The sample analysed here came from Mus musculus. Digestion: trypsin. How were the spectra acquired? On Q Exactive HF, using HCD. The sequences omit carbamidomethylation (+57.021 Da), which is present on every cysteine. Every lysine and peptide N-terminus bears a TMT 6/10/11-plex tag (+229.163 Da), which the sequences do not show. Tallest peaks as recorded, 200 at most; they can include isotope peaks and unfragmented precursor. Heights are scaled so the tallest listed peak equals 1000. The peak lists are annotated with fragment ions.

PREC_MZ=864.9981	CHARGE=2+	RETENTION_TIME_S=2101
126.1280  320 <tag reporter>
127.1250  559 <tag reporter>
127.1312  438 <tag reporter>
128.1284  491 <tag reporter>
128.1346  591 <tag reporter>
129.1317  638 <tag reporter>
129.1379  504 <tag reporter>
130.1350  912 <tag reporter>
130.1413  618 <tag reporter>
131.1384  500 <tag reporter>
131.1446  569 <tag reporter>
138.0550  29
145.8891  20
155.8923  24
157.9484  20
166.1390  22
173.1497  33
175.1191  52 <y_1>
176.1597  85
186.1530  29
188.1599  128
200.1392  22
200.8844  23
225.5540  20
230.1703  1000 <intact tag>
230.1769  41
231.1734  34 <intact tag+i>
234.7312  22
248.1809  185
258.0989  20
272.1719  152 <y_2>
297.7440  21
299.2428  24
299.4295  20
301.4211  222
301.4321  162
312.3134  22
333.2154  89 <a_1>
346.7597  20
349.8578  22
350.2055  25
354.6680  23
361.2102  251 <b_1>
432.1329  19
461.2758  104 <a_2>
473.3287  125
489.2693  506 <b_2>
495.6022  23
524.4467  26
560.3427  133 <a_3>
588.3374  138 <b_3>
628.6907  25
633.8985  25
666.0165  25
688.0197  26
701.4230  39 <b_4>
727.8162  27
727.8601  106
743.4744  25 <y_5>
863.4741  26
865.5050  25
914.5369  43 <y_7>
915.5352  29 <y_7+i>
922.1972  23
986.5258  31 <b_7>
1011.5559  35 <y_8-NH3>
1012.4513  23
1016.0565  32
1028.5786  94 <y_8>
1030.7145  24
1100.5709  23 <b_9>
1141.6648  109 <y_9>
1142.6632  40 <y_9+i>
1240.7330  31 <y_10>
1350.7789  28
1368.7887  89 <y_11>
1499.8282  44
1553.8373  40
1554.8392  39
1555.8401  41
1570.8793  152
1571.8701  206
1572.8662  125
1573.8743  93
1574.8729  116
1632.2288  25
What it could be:
1) MQVLNGNGGKPR | very strong
PTMs: only the fixed ones | Precursor mass error: -3.1 ppm | Bond coverage: 9 of 11 | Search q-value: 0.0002 | Species: Mus musculus | Residues whose order the peaks leave open: G6-N7